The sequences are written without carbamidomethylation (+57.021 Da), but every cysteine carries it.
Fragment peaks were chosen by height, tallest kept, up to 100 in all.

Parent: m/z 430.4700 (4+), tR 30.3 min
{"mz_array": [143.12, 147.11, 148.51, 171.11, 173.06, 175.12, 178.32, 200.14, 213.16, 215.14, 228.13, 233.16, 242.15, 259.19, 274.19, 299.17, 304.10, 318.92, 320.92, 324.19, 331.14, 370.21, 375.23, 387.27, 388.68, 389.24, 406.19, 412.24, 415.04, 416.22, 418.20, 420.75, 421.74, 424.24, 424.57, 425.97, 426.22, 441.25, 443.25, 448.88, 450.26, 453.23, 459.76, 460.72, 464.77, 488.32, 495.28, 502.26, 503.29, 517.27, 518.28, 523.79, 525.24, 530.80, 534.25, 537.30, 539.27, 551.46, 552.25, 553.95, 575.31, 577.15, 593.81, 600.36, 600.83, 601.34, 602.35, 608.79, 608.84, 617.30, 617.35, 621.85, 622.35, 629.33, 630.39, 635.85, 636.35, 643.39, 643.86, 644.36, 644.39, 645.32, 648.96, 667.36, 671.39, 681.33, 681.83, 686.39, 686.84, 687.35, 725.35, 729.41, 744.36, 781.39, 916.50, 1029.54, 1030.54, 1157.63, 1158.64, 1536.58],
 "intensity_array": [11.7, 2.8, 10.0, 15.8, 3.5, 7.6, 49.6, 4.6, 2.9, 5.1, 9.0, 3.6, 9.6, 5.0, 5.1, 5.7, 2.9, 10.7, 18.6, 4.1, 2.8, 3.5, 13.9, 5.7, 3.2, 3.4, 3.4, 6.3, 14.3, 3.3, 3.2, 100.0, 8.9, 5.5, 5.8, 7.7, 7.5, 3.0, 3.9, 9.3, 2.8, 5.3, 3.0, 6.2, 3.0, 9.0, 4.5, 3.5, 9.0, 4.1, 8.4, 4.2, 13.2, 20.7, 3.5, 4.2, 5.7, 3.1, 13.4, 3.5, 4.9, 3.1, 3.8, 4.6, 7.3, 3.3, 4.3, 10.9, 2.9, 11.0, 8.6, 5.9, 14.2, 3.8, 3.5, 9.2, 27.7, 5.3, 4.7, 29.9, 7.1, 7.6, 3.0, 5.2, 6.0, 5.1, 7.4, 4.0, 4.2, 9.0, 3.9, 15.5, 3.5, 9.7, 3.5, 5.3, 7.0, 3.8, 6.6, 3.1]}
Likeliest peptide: SKDDAEEKEAIQSLR (near certain, 99%)
Mods: none
Chemical formula: C70H119N21O29
Theoretical neutral mass: 1717.8483 Da
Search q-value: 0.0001
Measured neutral mass: 1717.851 Da
Fragment assignments: [(175.12, "y1 +R"), (375.23, "y3 +SL"), (503.29, "y4 +Q"), (537.30, "y9^2+"), (600.36, "z5"), (671.39, "z6 +A"), (464.77, "z8^2+ +KE"), (593.81, "z10^2+ +EE"), (629.33, "z11^2+ +A"), (686.84, "z12^2+ +D"), (744.36, "z13^2+ +D"), (539.27, "z14^3+ +K"), (552.25, "b10^2+"), (608.79, "b11^2+ +I"), (406.19, "b11^3+"), (448.88, "b12^3+ +Q"), (233.16, "c2 +SK"), (534.25, "c5 +DDA"), (460.72, "c8^2+ +EEK"), (525.24, "c9^2+ +E"), (617.30, "c11^2+ +AI"), (681.33, "c12^2+ +Q"), (781.39, "c14^2+ +SL"), (425.97, "precursor-18^4+"), (426.22, "precursor-17^4+"), (681.83, "c12^2+ isotope")]

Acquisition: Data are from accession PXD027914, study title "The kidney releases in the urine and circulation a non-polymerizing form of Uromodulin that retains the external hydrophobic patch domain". Conditions of this sample: organism: Homo sapiens; method: Orbitrap Fusion Lumos, trypsin digest, EThcD. Cleaved with trypsin. For these spectra the fragmentation method was EThcD.